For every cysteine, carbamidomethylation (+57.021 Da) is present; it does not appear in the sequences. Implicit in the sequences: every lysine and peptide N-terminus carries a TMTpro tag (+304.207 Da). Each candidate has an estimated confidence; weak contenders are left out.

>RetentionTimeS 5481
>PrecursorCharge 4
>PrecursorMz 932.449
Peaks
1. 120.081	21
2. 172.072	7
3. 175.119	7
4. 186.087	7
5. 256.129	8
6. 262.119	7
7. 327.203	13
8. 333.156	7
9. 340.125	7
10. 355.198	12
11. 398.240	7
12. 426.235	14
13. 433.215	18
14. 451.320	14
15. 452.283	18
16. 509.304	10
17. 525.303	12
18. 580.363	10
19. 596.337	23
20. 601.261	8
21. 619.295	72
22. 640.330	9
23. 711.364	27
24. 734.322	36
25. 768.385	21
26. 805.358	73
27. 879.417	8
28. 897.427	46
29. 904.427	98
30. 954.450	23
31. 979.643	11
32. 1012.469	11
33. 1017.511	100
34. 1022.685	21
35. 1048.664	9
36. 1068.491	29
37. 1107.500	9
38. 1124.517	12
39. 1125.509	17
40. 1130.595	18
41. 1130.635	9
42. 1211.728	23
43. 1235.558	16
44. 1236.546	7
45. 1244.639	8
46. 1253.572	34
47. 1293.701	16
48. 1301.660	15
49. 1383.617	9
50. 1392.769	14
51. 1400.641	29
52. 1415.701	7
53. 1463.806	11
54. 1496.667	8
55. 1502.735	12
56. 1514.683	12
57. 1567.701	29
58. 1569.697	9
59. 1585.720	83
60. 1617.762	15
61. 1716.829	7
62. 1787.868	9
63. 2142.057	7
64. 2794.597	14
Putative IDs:
1) FGSN[Deamidated]GEGNGQFNAPTGVAVDSNGNIIVADWGNSR (confidence 0.99)
Modified residues: deamidation on N4 | Formula: C153[13C]7H241N45[15N]2O56 | Monoisotopic mass: 3725.7631 Da | Share of listed intensity explained: 84% | Bond coverage: 28 of 33 | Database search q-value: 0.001 | From protein: Tripartite motif-containing protein 2 (Trim2, D3ZQG6) | Protein positions: 659-692 | Observed mass: 3725.767 Da
Peak identities: 120.081 (imm F), 172.072 (internal GN), 175.119 (y1), 186.087 (internal GQ), 256.129 (internal PTG), 262.119 (internal FN), 327.203 (internal GVAV), 333.156 (internal GQF), 355.198 (internal PTGV), 398.240 (internal GNII), 426.235 (internal PTGVA), 433.215 (y4), 452.283 (b1), 509.304 (b2), 525.303 (internal PTGVAV), 596.337 (b3), 619.295 (y5), 711.364 (b4), 734.322 (y6), 768.385 (b5), 805.358 (y7), 879.417 (b6-H2O), 897.427 (b6), 904.427 (y8), 954.450 (b7), 1017.511 (y9), 1068.491 (b8), 1107.500 (b9-H2O), 1125.509 (b9), 1130.595 (y10), 1235.558 (b10-H2O), 1236.546 (b10-NH3), 1244.639 (y11), 1253.572 (b10), 1301.660 (y12), 1383.617 (b11-NH3), 1400.641 (b11), 1415.701 (y13), 1496.667 (b12-H2O), 1502.735 (y14), 1514.683 (b12), 1567.701 (b13-H2O), 1585.720 (b13), 1617.762 (y15), 1716.829 (y16), 1787.868 (y17), 2142.057 (y21)

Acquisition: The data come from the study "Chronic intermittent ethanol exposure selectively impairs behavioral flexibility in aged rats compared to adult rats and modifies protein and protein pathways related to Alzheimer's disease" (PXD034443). Sample species: Rattus norvegicus. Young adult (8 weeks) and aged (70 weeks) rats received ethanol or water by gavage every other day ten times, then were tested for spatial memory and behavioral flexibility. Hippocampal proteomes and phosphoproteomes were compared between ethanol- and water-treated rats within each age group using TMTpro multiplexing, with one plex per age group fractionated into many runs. Protease: trypsin. Instrument of acquisition: Q Exactive HF.